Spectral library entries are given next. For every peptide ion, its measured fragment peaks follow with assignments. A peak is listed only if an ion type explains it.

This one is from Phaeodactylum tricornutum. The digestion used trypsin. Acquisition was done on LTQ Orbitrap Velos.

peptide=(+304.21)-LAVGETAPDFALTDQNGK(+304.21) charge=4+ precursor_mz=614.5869
101.0710 : 0.070 Q immonium
102.0550 : 0.109 E immonium
187.0710 : 0.139 internal-GE
213.0870 : 0.349 internal-PD
217.0810 : 0.128 internal-TD
244.0920 : 0.114 internal-DQ
305.2100 : 0.212 whole tag
311.6920 : 0.049 y3 2+
345.1380 : 0.044 internal-TDQ
360.1550 : 0.382 internal-PDF
418.2930 : 0.390 b1
431.1920 : 0.574 internal-APDF
433.2420 : 0.045 y5 2+
451.3160 : 0.472 y1
458.2250 : 0.060 internal-LTDQ
475.2500 : 0.062 y6-NH3 2+
483.7580 : 0.088 y6 2+
489.3300 : 1.000 b2
508.3360 : 0.863 y2
588.3990 : 0.871 b3
605.3550 : 0.162 y3-NH3
622.3790 : 0.683 y3
645.4170 : 0.363 b4
698.3510 : 0.049 y10-NH3 2+
733.4060 : 0.188 y4-NH3
746.3840 : 0.120 y11-H2O 2+
746.8840 : 0.284 y11-NH3 2+
750.4320 : 0.176 y4
755.3930 : 0.676 y11 2+
774.4610 : 0.436 b5
790.9130 : 0.051 y12 2+
848.4320 : 0.097 y5-NH3
857.5000 : 0.390 b6-H2O
865.4650 : 0.315 y5
875.5100 : 0.282 b6
928.5410 : 0.282 b7-H2O
946.5470 : 0.433 b7
949.4970 : 0.121 y6-NH3
966.5110 : 0.483 y6
1079.5980 : 0.189 y7
1140.6230 : 0.057 b9-H2O
1150.6331 : 0.105 y8
1158.6379 : 0.070 b9
Assignment confidence: almost certain, 99%

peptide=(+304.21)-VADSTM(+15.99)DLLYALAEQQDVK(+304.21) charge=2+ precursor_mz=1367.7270
136.0750 : 0.113 Y immonium
305.2110 : 0.440 whole tag
376.2850 : 0.184 a1
404.2780 : 1.000 b1
451.3170 : 0.664 y1
475.3170 : 0.483 b2
550.3820 : 0.387 y2
590.3420 : 0.805 b3
665.4100 : 0.207 y3
677.3770 : 0.127 b4
778.4080 : 0.103 b5
976.4870 : 0.447 b7-CH4SO
1040.4810 : 0.314 b7
1089.5730 : 0.312 b8-CH4SO
1153.5570 : 0.244 b8
1234.6870 : 0.114 y8
1266.6541 : 0.157 b9
Assignment confidence: almost certain, 99%

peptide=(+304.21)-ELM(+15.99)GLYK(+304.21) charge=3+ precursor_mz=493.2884
102.0540 : 0.024 E immonium
136.0760 : 0.746 Y immonium
177.0690 : 0.030 internal-M(+15.99)G-CO
205.0650 : 0.067 internal-M(+15.99)G
307.6930 : 0.115 y2 2+
318.1470 : 0.060 internal-LM(+15.99)G
406.2580 : 0.033 a1
434.2520 : 0.560 b1
451.3150 : 1.000 y1
519.3420 : 0.067 a2
529.3260 : 0.083 b2-H2O
547.3370 : 0.619 b2
614.3780 : 0.890 y2
630.3770 : 0.049 b3-CH4SO
687.3940 : 0.189 b4-CH4SO
694.3720 : 0.155 b3
727.4600 : 0.036 y3
733.3770 : 0.030 b4-H2O
751.3920 : 0.671 b4
784.4830 : 0.139 y4
836.4820 : 0.053 a5
864.4790 : 0.135 b5
Assignment confidence: almost certain, 99%

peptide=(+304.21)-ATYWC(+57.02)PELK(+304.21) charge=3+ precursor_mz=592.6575
133.0430 : 0.410 C(cam) immonium
136.0760 : 0.283 Y immonium
159.0920 : 0.618 W immonium
305.2100 : 0.271 whole tag
340.1880 : 0.057 internal-PEL
376.2490 : 0.173 b1
387.1340 : 0.062 internal-C(+57.02)PE
395.7520 : 0.374 y4 2+
451.3160 : 1.000 y1
459.2850 : 0.124 b2-H2O
475.7660 : 0.054 y5 2+
477.2950 : 0.276 b2
612.3660 : 0.142 a3
622.3490 : 0.196 b3-H2O
640.3600 : 0.623 b3
693.4400 : 0.180 y3
790.4960 : 0.835 y4
798.4420 : 0.146 a4
826.4370 : 0.373 b4
950.5250 : 0.047 y5
986.4720 : 0.209 b5
Assignment confidence: almost certain, 99%